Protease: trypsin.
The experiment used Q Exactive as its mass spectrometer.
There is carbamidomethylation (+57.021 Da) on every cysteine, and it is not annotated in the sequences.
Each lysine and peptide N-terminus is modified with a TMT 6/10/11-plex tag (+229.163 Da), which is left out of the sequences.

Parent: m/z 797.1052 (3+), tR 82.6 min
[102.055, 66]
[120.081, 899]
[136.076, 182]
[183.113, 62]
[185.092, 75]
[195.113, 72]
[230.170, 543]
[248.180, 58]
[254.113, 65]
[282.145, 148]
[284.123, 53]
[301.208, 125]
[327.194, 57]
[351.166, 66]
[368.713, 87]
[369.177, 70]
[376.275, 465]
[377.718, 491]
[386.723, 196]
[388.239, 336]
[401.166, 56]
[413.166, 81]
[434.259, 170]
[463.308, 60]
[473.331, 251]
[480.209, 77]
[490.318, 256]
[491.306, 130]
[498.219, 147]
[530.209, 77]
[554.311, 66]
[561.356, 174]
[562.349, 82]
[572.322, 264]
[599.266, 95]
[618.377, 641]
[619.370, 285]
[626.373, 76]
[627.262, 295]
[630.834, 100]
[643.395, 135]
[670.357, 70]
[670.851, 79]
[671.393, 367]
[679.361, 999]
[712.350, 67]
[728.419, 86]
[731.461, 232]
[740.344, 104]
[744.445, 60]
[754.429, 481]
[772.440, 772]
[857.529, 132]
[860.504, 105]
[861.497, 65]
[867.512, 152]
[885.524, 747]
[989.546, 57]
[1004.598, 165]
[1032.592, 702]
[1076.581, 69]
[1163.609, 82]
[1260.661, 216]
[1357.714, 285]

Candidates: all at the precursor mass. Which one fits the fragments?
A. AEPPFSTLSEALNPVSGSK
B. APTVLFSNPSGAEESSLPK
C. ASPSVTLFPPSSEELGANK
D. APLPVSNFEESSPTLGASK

Candidate C. Ion types: b and y; matched: 3 for A, 3 for B, 20 for C and 3 for D.

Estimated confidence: almost certain, 99%
Peak labels: 102.06 [immonium E]; 120.08 [immonium F]; 185.09 [int. SP]; 195.11 [int. PP]; 230.17 [cleaved tag]; 282.15 [int. PPS]; 301.21 [b1]; 369.18 [int. PPSS]; 376.28 [y1]; 388.24 [b2]; 401.17 [int. PSSE]; 490.32 [y2]; 498.22 [int. PPSSE]; 530.21 [int. PSSEE]; 554.31 [b4-H2O]; 561.36 [y3]; 572.32 [b4]; 618.38 [y4]; 627.26 [int. PPSSEE]; 630.83 [y10 2+]; 643.40 [a5]; 670.36 [y11-H2O 2+]; 670.85 [y11-NH3 2+]; 671.39 [b5]; 679.36 [y11 2+]; 731.46 [y5]; 744.45 [a6]; 754.43 [b6-H2O]; 772.44 [b6]; 857.53 [a7]; 860.50 [y6]; 867.51 [b7-H2O]; 885.52 [b7]; 989.55 [y7]; 1004.60 [a8]; 1032.59 [b8]; 1076.58 [y8]; 1163.61 [y9]; 1260.66 [y10]; 1357.71 [y11]